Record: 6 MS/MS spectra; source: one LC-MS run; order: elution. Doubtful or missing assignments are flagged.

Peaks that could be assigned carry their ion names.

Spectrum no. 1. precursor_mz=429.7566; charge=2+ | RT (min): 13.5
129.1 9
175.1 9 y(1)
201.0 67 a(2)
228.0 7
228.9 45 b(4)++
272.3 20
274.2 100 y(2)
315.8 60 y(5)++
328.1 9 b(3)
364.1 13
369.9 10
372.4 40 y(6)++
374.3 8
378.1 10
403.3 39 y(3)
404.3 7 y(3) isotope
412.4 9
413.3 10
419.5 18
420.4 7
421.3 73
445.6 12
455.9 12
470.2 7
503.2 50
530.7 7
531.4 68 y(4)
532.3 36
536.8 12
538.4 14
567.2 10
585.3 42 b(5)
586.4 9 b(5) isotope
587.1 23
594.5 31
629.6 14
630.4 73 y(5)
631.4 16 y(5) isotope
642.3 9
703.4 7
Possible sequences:
1. DIVKEVR, confident, 99%
Share of listed intensity explained: 57% | Backbone bonds with an ion: 6 of 6 | Measured neutral mass: 857.499 Da | Residues the ladder does not order: none

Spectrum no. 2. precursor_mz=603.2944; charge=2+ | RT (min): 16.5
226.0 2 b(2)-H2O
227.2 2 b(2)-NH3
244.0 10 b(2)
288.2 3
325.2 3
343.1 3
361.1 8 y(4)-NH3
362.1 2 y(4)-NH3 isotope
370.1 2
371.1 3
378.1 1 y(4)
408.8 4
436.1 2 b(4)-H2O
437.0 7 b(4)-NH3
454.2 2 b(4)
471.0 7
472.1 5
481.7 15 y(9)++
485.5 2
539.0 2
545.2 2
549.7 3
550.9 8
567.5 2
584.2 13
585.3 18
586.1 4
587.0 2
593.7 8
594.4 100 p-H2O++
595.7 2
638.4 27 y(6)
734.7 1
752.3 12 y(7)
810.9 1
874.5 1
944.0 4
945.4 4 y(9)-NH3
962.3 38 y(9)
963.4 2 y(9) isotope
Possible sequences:
1. QDPINPYGSSK, confident, 99%
Share of listed intensity explained: 70% | Backbone bonds with an ion: 4 of 10 | Measured neutral mass: 1204.574 Da | Residues the ladder does not order: Q1-D2, P3-I4, P6-Y7, G8-K11

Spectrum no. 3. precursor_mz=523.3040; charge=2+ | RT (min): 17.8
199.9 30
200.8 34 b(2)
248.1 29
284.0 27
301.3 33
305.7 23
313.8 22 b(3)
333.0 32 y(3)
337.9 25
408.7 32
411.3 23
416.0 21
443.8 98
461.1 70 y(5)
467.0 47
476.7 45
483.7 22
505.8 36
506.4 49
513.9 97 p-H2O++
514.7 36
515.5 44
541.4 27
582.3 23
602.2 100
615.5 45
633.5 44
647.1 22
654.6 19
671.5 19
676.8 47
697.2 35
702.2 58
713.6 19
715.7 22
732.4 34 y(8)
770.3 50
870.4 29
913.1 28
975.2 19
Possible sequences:
1. SIIVATGASAR, fairly confident, 95%
Share of listed intensity explained: 19% | Backbone bonds with an ion: 4 of 10 | Measured neutral mass: 1044.593 Da | Residues the ladder does not order: S1-I2, V4-T6, G7-A8, S9-R11

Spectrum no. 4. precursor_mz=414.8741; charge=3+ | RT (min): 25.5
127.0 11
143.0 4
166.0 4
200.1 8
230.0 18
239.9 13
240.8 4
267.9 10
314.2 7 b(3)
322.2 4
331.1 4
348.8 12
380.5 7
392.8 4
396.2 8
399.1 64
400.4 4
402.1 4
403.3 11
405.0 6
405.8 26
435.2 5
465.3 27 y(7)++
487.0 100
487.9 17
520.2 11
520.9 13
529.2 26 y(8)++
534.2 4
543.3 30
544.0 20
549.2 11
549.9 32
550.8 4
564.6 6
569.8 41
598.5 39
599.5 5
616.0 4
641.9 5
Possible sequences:
1. NAQPEFMHLR, fairly confident, 90%
Share of listed intensity explained: 9% | Backbone bonds with an ion: 2 of 9 | Measured neutral mass: 1241.600 Da | Residues the ladder does not order: N1-A2, P4-R10

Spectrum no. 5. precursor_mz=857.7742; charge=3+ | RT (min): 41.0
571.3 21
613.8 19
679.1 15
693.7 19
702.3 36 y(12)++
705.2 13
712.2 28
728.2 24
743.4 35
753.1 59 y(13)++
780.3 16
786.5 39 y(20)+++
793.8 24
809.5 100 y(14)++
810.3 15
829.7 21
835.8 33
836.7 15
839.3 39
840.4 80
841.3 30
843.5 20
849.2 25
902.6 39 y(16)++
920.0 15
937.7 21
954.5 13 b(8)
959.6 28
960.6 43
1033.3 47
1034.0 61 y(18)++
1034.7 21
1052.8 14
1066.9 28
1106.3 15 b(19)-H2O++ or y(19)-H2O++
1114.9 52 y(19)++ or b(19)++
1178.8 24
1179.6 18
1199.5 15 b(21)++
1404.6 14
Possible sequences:
1. ITQYFDSVITPETYEKELAPAR, fairly confident, 90%
Share of listed intensity explained: 36% | Backbone bonds with an ion: 7 of 21 | Measured neutral mass: 2570.301 Da | Residues the ladder does not order: I1-T2, Q3-Y4, F5-D6, S7-V8, P11-A21

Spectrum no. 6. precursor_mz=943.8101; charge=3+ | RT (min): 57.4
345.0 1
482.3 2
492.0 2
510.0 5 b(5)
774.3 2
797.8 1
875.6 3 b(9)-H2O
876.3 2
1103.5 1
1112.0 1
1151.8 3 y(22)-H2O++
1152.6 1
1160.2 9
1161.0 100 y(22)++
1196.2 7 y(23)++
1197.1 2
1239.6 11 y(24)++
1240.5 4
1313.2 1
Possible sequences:
1. FGFSAPGTQVLEELGMNVDNVVAAVHK, tentative, 60%
Measured neutral mass: 2828.408 Da

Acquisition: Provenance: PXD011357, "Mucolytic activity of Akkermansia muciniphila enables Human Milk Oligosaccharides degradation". Origin (species): Akkermansia muciniphila ATCC BAA-835. The study asks whether Akkermansia muciniphila can grow on human milk and degrade human milk oligosaccharides using its mucin-degrading enzymes. Label-free proteomics compared cells grown in basal medium with purified mucin (15 h) against cells grown with 10% human milk (48 h), with 4 biological replicates each and each gel lane cut into three slices. Cell pellets lysed in SDS/DTT buffer by sonication; 40 µg protein run on a Bis-Tris gel, each lane cut into 3 slices, in-gel trypsin digestion; nLC-MS/MS on LTQ-Orbitrap XL, MaxQuant label-free quantification. Sample conditions: strain: Muc T (ATCC BAA-835); material: cells; genotype: wild type; medium: basal medium with 0.5% purified mucin; time: 15 h. Proteins were digested with trypsin. How were the ions fragmented? By CID. MS2 resolution: low (0.5 m/z tolerance).